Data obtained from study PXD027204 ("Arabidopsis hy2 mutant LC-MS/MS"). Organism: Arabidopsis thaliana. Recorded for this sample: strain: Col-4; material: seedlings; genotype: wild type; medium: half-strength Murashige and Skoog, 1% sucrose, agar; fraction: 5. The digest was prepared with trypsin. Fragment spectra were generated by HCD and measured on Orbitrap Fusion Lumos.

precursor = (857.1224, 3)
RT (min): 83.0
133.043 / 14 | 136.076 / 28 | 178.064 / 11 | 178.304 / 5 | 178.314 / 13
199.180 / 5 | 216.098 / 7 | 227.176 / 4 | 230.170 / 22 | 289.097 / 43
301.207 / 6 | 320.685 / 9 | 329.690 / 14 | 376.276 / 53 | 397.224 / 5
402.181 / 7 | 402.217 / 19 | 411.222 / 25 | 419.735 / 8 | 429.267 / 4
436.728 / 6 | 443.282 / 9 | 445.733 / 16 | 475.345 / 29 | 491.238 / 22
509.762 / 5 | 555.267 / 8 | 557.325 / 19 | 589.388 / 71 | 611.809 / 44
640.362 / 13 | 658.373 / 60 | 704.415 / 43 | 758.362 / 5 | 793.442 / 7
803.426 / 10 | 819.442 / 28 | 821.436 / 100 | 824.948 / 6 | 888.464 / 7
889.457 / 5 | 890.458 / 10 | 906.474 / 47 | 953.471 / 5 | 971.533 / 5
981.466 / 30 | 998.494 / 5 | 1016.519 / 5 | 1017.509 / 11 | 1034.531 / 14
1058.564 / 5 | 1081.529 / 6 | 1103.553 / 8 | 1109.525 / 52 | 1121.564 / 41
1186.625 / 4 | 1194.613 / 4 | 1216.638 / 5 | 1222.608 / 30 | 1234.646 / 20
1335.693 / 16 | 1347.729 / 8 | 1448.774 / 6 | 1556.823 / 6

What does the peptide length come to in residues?
Its length is 19 residues.

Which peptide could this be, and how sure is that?
1. [+229.1629]-AAANTYC[+57.0215]QLLLSQSDN[+0.9840]NVK[+229.1629], probable

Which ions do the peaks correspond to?
imm C(cam) = 133.043, imm Y = 136.076, internal LL-CO = 199.180, internal NT = 216.098, internal LL = 227.176, intact tag = 230.170, internal C[+57.0215]Q = 289.097, b1 = 301.207, y1 = 376.276, internal C[+57.0215]QL = 402.181, b3 = 443.282, y2 = 475.345, b4 = 557.325, y3 = 589.388, b5-H2O = 640.362, b5 = 658.373, y4 = 704.415, a6 = 793.442, b6-H2O = 803.426, y5 = 819.442, b6 = 821.436, y6-H2O = 888.464, y6 = 906.474, a7 = 953.471, b7 = 981.466, y15-NH3^2+ = 998.494, y7-H2O = 1016.519, y7-NH3 = 1017.509, y7 = 1034.531, a8 = 1081.529, y8-H2O = 1103.553, b8 = 1109.525, y8 = 1121.564, a9 = 1194.613, y9-H2O = 1216.638, b9 = 1222.608, y9 = 1234.646, b10 = 1335.693, y10 = 1347.729, b11 = 1448.774